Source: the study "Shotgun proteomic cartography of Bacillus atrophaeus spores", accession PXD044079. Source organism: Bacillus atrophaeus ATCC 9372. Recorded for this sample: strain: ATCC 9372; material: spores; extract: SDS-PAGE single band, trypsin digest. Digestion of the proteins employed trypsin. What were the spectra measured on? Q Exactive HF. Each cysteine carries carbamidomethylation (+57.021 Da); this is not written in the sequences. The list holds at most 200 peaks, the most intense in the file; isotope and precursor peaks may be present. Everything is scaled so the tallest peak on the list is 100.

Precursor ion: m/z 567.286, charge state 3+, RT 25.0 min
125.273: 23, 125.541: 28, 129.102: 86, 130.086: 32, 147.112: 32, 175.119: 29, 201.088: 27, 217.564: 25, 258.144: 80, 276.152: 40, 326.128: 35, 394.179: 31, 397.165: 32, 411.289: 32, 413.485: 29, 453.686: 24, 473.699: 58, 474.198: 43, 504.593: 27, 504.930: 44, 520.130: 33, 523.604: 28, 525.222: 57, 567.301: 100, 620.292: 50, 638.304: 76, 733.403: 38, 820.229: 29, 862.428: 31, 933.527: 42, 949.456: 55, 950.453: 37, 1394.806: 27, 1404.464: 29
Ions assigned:
- 147.11: y1 +K
- 276.15: y2 +E
- 620.29: y6
- 862.43: y9 +GGK
- 949.46: y10 +S
- 523.60: y17+++
- 326.13: b3 +MGH
- 397.17: b4 +A
- 525.22: b6 +GA
- 638.30: b7 +I
- 129.10: y1-H2O
- 130.09: y1-NH3
- 258.14: y2-H2O
- 950.45: y10 iso1
Best match: MGHAGAIISGGKGTADEK (prob. 0.99)
Chemical formula: C70H118N22O25S; Calculated monoisotopic mass: 1698.8359 Da; Explained intensity: 48%; Bonds covered: 10 of 17; Taxon: Bacillus atrophaeus; Residues whose order the peaks leave open: G2-H3, G5-A6, G10-K12, G13-D16